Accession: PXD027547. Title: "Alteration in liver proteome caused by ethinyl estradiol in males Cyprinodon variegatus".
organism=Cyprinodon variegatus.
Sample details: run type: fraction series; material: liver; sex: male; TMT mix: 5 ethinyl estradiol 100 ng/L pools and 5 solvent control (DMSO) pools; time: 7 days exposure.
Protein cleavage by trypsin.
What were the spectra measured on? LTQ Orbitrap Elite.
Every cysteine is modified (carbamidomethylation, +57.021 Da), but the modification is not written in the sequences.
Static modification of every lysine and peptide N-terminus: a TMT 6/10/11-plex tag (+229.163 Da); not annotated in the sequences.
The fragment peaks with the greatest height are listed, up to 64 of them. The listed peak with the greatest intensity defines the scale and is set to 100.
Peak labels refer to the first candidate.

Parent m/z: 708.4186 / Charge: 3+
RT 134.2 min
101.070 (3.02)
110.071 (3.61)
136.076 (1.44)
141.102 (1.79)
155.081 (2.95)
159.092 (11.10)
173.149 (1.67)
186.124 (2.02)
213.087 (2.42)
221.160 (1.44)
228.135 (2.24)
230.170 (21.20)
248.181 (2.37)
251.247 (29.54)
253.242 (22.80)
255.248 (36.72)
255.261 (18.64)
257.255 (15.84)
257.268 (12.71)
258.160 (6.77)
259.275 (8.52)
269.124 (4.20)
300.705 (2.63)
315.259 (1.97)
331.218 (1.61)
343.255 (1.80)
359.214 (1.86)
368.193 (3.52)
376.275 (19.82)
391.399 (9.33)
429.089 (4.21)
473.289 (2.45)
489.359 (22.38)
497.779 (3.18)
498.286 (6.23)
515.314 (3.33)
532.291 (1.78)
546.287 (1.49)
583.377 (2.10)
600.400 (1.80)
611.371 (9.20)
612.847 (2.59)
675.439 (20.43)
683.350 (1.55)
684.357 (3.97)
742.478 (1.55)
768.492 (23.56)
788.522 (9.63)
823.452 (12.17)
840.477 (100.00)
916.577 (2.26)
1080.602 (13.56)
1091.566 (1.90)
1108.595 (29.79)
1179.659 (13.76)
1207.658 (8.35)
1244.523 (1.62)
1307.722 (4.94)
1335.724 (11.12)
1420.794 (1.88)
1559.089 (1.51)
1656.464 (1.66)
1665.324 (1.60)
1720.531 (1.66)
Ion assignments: 101.07 [imm(Q)]; 155.08 [internal-PG]; 159.09 [imm(W)]; 213.09 [internal-PD]; 228.14 [internal-VQ]; 230.17 [whole tag]; 258.16 [b2²⁺]; 269.12 [internal-PGN]; 331.22 [a1]; 359.21 [b1]; 368.19 [internal-PGNV]; 376.28 [y1]; 489.36 [y2]; 497.78 [b7²⁺]; 498.29 [b2-NH3]; 515.31 [b2]; 546.29 [b8-NH3²⁺]; 600.40 [a3]; 611.37 [b3-NH3]; 675.44 [y3]; 788.52 [y4]; 823.45 [b5-NH3]; 840.48 [b5]; 916.58 [y5]; 1080.60 [a8]; 1091.57 [b8-NH3]; 1108.60 [b8]; 1207.66 [b9]; 1307.72 [a10]; 1335.72 [b10]
Potential peptides: {"ERIPDPGNVQLWLK": "high"}
Bond coverage: 10 of 13 | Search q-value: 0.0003 | From protein: Oxaloacetate tautomerase FAHD1, mitochondrial (A0A3Q2DQ84) | Neutral mass: 2122.234 Da | Residues whose order the peaks leave open: I3-D5, P6-G7